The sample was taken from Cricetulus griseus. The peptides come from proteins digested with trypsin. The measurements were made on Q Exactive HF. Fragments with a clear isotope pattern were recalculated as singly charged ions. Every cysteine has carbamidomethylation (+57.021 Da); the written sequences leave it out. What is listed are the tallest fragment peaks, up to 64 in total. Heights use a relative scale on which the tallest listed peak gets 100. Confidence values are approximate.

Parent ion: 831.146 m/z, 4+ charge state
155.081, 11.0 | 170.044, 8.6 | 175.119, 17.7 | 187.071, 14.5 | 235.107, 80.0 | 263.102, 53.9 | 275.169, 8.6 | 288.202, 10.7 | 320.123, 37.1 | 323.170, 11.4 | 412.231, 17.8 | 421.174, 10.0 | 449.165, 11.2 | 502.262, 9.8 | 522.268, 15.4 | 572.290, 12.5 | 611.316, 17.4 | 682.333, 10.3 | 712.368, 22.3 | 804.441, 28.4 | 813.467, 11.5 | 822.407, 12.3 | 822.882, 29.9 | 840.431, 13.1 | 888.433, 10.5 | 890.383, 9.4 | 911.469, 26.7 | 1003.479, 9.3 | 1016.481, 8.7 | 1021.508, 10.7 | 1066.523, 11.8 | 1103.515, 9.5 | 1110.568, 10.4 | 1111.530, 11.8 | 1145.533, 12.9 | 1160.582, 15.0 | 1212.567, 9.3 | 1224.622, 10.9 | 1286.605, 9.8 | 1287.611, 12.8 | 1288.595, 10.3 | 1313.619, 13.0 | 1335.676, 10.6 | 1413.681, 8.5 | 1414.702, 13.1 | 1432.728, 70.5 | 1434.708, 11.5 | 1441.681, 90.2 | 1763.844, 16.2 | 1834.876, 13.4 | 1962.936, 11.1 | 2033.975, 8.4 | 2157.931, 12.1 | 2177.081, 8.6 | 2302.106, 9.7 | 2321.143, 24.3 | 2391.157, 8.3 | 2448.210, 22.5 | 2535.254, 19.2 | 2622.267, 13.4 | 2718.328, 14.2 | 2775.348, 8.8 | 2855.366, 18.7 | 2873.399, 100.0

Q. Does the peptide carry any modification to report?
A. Negative.

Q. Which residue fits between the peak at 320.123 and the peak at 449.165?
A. The spacing comes out at 129.042. That corresponds to glutamate (E), residue mass 129.043.

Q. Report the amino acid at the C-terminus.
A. K, that is, lysine.

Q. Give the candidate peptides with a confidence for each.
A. DFGEPGPSSGAGSAYGRPAQPPQAQAQTAQHQK (prob. 99%)

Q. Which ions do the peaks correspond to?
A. 155.081 is int(PG); 187.071 is int(GE); 235.107 is a2; 263.102 is b2; 275.169 is y2; 320.123 is b3; 323.170 is int(QPP); 412.231 is y3; 421.174 is a4; 449.165 is b4; 522.268 is int(PPQAQ); 611.316 is y5; 712.368 is y6; 822.407 is y7-H2O; 840.431 is y7; 911.469 is y8; 1016.481 is b31³⁺; 1021.508 is y9-H2O; 1110.568 is y10; 1160.582 is y22²⁺; 1224.622 is y24²⁺; 1335.676 is y12; 1414.702 is y13-H2O; 1432.728 is y13; 2302.106 is y22-H2O; 2391.157 is y23; 2448.210 is y24; 2535.254 is y25; 2622.267 is y26; 2855.366 is y29-H2O; 2873.399 is y29

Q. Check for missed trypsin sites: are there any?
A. The peptide contains none.